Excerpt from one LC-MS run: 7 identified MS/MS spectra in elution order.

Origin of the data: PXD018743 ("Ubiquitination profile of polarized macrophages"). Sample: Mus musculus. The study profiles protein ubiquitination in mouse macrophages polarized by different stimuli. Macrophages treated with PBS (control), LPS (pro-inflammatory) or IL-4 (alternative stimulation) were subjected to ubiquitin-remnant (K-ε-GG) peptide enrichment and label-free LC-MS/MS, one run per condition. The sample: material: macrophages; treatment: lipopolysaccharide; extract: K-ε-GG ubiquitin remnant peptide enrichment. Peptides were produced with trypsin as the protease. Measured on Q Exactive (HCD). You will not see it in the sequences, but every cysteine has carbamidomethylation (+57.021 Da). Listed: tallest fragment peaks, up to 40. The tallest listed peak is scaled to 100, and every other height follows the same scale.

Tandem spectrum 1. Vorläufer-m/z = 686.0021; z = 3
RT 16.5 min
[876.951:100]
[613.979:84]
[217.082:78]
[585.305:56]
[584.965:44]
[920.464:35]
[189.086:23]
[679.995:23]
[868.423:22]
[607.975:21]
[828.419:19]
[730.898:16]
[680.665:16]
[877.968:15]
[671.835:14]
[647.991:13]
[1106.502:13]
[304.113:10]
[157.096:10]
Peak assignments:
868.423  y7
671.835  y11 2+
828.419  y13 2+ +K[+114.0429]A
876.951  y14 2+ +P
584.965  y14 3+
920.464  y15 2+ +S
613.979  y15 3+
217.082  b2 +TD
304.113  b3 +S
189.086  a2
679.995  precursor-H2O 3+
Likeliest peptide: TDSPK[+114.0429]AHVTHHSRPEDK
Reliability: strong, 90%
Formula: C85H134N30O30
Bond coverage: 5 of 16

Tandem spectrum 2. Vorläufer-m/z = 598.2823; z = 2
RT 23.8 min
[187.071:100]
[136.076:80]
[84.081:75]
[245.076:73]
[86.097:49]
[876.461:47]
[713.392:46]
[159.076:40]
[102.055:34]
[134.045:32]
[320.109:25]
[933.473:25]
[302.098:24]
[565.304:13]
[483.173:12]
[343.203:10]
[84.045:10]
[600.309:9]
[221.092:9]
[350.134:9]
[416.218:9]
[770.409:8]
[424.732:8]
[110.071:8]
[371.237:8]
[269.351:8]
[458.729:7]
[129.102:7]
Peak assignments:
134.045  y1 +D
320.109  y3 +GE
483.173  y4 +Y
371.237  b2 +KK[+114.0429]
600.309  b4 +ND
713.392  b5 +I
876.461  b6 +Y
933.473  b7 +G
245.076  y2-H2O
302.098  y3-H2O
458.729  b7-NH3 2+
159.076  int GE-CO
187.071  int GE
221.092  int YG
350.134  int YGE
84.045  imm(E-H2O)
84.081  imm(K-NH3)
86.097  imm(L/I)
102.055  imm(E)
136.076  imm(Y)
Likeliest peptide: KK[+114.0429]NDIYGED
Reliability: strong, 85%
Next best: K[+114.0429]KNDIYGED - very weak, 10%
Formula: C50H78N14O20
Bond coverage: 6 of 8
Organism: Mus musculus

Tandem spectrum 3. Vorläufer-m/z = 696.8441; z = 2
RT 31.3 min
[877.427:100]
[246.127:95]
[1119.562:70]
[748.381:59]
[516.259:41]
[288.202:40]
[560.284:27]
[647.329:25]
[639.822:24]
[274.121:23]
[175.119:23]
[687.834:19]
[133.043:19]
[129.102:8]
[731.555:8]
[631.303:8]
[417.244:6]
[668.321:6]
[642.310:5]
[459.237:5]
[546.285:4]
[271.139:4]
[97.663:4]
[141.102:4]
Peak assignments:
175.119  y1 +R
288.202  y2 +I
417.244  y3 +E
546.285  y4 +E
647.329  y5 +T
748.381  y6 +T
877.427  y7 +E
1119.562  y8 +K[+114.0429]
560.284  y8 2+
274.121  b2 +CL
516.259  b3 +K[+114.0429]
133.043  a1
246.127  a2
687.834  precursor-H2O 2+
Likeliest peptide: CLK[+114.0429]ETTEEIR
Reliability: very strong, 99%
Formula: C56H97N17O22S
Bond coverage: 8 of 9
Organism: Mus musculus

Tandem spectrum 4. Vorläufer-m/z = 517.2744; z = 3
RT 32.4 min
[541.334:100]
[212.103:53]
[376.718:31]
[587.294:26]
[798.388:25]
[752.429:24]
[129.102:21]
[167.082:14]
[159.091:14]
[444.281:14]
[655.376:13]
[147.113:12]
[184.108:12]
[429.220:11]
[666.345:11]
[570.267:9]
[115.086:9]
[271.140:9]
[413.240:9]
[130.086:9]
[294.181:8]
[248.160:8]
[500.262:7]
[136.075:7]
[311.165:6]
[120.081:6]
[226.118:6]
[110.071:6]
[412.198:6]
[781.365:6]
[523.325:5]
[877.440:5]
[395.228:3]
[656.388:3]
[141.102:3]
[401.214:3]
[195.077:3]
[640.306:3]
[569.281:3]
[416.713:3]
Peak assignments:
147.113  y1 +K
248.160  y2 +T
444.281  y4 +PV
541.334  y5 +P
655.376  y6 +N
752.429  y7 +P
376.718  y7 2+
429.220  b2 +WK[+114.0429]
500.262  b3 +A
587.294  b4 +S
798.388  b6 +PN
129.102  y1-H2O
130.086  y1-NH3
523.325  y5-H2O
412.198  b2-NH3
569.281  b4-H2O
570.267  b4-NH3
781.365  b6-NH3
184.108  int PN-CO
212.103  int PN
294.181  int PPV
395.228  int PPVT
401.214  int K[+114.0429]AS
159.091  imm(W)
Likeliest peptide: WK[+114.0429]ASPNPNPPVTK
Reliability: very strong, 99%
Formula: C70H108N20O20
Bond coverage: 9 of 12
Organism: Mus musculus

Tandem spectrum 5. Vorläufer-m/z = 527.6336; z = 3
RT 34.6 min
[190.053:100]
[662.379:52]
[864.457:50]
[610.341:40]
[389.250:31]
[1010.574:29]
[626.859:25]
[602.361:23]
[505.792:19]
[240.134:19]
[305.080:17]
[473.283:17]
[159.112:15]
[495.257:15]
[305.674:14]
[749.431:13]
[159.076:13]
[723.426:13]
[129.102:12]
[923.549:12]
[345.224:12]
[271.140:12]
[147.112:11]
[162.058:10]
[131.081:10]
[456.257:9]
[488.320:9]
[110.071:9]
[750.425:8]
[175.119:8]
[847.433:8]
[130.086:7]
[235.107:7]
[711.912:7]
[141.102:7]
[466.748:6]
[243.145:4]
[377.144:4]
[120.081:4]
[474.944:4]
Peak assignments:
175.119  y1 +R
345.224  y3 +GI
473.283  y4 +Q
610.341  y5 +H
305.674  y5 2+
723.426  y6 +I
923.549  y8 +SL
1010.574  y9 +S
505.792  y9 2+
626.859  y10 2+ +K[+114.0429]
662.379  y11 2+ +A
711.912  y12 2+ +V
474.944  y12 3+
159.076  b2 +AS
456.257  y4-NH3
240.134  b3-H2O
131.081  a2
110.071  imm(H)
Likeliest peptide: ASVAK[+114.0429]SSLIHQGIR
Reliability: very strong, 99%
Formula: C67H117N23O21
Bond coverage: 10 of 13
Organism: Mus musculus

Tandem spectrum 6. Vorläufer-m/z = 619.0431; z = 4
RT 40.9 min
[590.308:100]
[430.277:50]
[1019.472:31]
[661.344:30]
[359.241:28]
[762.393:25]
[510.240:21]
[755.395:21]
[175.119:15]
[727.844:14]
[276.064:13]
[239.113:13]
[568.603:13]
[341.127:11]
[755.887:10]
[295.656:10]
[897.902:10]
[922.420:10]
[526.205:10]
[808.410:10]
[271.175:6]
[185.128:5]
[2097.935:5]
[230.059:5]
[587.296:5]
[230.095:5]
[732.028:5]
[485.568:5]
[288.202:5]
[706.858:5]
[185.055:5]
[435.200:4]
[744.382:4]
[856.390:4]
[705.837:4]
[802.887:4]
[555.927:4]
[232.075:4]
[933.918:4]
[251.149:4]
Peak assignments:
175.119  y1 +R
288.202  y2 +I
359.241  y3 +A
430.277  y4 +A
590.308  y5 +C
295.656  y5 2+
661.344  y6 +A
762.393  y7 +T
922.420  y8 +C
1019.472  y9 +P
510.240  y9 2+
802.887  y14 2+
276.064  b2 +CD
526.205  b4 +IH
435.200  b6 2+ +TK[+114.0429]
727.844  b11 2+
485.568  b11 3+
856.390  b13 2+ +PC
271.175  y2-NH3
744.382  y7-H2O
897.902  b14-H2O 2+
933.918  b15-NH3 2+
185.128  int AI
232.075  int AC
239.113  int HT
251.149  int IH
Likeliest peptide: CDIHTK[+114.0429]FVTHTPCTACAAIR
Reliability: very strong, 99%
Formula: C103H165N33O32S3
Bond coverage: 12 of 19
Organism: Mus musculus

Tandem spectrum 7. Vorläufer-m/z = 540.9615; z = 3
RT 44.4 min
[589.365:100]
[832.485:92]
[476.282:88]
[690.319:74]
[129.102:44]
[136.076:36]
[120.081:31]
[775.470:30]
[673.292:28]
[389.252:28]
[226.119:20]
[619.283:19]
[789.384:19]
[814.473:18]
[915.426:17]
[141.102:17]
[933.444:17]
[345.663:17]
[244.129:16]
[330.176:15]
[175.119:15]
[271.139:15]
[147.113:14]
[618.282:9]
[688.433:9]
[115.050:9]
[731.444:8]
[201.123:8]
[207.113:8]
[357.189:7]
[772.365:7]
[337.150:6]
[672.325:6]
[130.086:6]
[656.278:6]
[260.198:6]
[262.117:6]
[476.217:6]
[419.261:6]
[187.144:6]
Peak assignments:
147.113  y1 +K
389.252  y2 +K[+114.0429]
476.282  y3 +S
589.365  y4 +L
688.433  y5 +V
775.470  y6 +S
832.485  y7 +G
244.129  b2 +DK
619.283  b5 +NFN
690.319  b6 +A
345.663  b6 2+
789.384  b7 +V
933.444  b9 +GS
129.102  y1-H2O
130.086  y1-NH3
814.473  y7-H2O
226.119  b2-H2O
673.292  b6-NH3
337.150  b6-NH3 2+
772.365  b7-NH3
915.426  b9-H2O
330.176  a3
201.123  int LS
262.117  int NF
120.081  imm(F)
Likeliest peptide: DKNFNAVGSVLSK[+114.0429]K
Reliability: very strong, 99%
Formula: C70H117N21O23
Bond coverage: 10 of 13
Organism: Mus musculus